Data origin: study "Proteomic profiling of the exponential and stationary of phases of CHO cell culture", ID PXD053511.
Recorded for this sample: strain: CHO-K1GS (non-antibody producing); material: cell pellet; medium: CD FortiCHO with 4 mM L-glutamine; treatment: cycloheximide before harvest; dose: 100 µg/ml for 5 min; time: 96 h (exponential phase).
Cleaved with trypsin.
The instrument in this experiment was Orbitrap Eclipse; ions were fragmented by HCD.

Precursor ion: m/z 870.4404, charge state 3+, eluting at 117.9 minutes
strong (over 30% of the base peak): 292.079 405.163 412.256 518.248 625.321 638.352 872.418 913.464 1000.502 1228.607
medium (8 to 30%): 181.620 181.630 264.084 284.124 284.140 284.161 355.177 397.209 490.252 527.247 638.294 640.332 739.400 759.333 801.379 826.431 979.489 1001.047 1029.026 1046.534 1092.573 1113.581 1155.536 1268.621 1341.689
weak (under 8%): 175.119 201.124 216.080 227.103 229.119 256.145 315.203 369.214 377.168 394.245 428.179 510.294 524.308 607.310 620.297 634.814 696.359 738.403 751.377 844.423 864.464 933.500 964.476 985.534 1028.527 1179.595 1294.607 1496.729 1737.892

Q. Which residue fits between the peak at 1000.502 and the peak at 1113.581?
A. A gap of 113.079 fits leucine or isoleucine (L/I), residue mass 113.084.

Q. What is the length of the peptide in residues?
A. Number of residues: 24.

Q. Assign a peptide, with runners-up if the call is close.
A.
* C[Carbamidomethyl]MLLPWAPADLLDLSSSTPEPPAK (confidence 99%)

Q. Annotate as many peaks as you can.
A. 201.124 is y2-NH3, 227.103 is internal PE, 229.119 is internal DL, 256.145 is internal PW-CO, 264.084 is a2, 284.124 is internal PAD, 284.140 is internal PW, 292.079 is b2, 315.203 is y3, 355.177 is internal PWA, 377.168 is a3, 394.245 is y4-H2O, 397.209 is internal PADL, 405.163 is b3, 412.256 is y4, 490.252 is a4, 510.294 is internal PADLL, 518.248 is b4, 625.321 is internal PADLLD, 638.294 is internal PWAPAD, 638.352 is y6, 739.400 is y7, 801.379 is b6, 826.431 is y8, 844.423 is a7, 872.418 is b7, 913.464 is y9, 1000.502 is y10, 1046.534 is y20++, 1113.581 is y11, 1155.536 is b10, 1228.607 is y12, 1268.621 is b11, 1341.689 is y13, 1496.729 is b13, 1737.892 is y17